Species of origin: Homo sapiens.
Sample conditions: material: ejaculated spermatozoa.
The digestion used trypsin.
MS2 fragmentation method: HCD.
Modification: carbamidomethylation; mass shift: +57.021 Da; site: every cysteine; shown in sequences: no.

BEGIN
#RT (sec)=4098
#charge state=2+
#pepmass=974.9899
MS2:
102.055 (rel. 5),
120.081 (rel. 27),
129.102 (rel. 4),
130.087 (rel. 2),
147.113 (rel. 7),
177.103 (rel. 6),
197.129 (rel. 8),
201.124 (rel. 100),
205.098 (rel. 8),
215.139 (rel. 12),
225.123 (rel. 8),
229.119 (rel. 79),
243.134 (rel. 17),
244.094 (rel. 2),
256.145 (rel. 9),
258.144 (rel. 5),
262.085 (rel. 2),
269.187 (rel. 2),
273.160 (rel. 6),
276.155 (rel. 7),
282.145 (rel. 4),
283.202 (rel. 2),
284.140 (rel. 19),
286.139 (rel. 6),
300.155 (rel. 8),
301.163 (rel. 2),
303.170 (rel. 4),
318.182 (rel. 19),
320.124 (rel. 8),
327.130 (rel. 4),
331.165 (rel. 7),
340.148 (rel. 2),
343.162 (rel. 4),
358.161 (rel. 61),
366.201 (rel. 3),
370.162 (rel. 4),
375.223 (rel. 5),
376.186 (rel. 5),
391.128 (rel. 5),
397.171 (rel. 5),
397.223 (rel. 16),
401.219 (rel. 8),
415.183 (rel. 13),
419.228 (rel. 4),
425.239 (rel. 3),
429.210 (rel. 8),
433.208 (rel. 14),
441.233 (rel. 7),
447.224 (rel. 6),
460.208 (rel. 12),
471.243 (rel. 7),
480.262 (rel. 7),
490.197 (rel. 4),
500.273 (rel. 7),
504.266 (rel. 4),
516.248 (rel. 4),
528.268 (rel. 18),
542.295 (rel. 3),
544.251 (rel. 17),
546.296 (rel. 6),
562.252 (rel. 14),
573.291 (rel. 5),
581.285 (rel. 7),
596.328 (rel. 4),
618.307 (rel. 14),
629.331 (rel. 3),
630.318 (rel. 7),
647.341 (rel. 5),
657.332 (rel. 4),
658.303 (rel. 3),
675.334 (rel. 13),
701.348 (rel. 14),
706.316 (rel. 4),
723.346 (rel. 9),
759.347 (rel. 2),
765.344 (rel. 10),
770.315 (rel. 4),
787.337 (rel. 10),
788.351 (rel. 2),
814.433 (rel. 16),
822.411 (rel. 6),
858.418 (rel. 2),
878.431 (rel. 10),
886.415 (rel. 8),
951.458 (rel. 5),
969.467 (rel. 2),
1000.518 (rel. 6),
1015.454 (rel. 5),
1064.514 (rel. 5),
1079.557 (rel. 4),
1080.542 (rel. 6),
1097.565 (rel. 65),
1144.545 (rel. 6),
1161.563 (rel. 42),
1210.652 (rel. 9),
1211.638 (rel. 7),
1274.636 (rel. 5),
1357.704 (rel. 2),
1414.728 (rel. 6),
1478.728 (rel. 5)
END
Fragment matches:
* 147.11 = y1
* 276.16 = y2
* 375.22 = y3
* 504.27 = y4
* 618.31 = y5
* 765.34 = y6
* 878.43 = y7
* 1064.51 = y8
* 1161.56 = y9
* 581.29 = y9++
* 1274.64 = y10
* 1478.73 = y12
* 229.12 = b2
* 358.16 = b3
* 471.24 = b4
* 528.27 = b5
* 675.33 = b6
* 129.10 = y1-H2O
* 130.09 = y1-NH3
* 258.14 = y2-H2O
* 701.35 = y6-CH4SO
* 814.43 = y7-CH4SO
* 1097.57 = y9-CH4SO
* 1144.55 = y9-NH3
* 1210.65 = y10-CH4SO
* 1414.73 = y12-CH4SO
* 340.15 = b3-H2O
* 657.33 = b6-H2O
* 201.12 = a2
* 500.27 = a5
* 647.34 = a6
* 177.10 = internal GF-CO
* 205.10 = internal GF
* 215.14 = internal IE-CO
* 225.12 = internal IE-H2O
* 243.13 = internal IE
* 244.09 = internal NE
* 256.15 = internal PW-CO
* 262.09 = internal M[+15.9949]N
* 282.15 = internal EIG-H2O
* 284.14 = internal PW
* 300.16 = internal EIG
* 318.18 = internal IGF
* 343.16 = internal NEV
* 391.13 = internal M[+15.9949]NE
* 397.22 = internal LPW
* 447.22 = internal EIGF
* 490.20 = internal M[+15.9949]NEV
* 658.30 = internal PWLM[+15.9949]N
* 102.06 = E immonium
* 120.08 = F immonium
Best match: DIEIGFLPWLM[+15.9949]NEVEK, probability 99%
Modified residues: oxidation on M11; Chemical formula: C90H137N19O27S; Explained intensity: 72%; Cleavages seen: 14 of 15; Species: Homo sapiens; Precursor neutral mass: 1947.965 Da; Order not fixed by the main ion series: D1-I2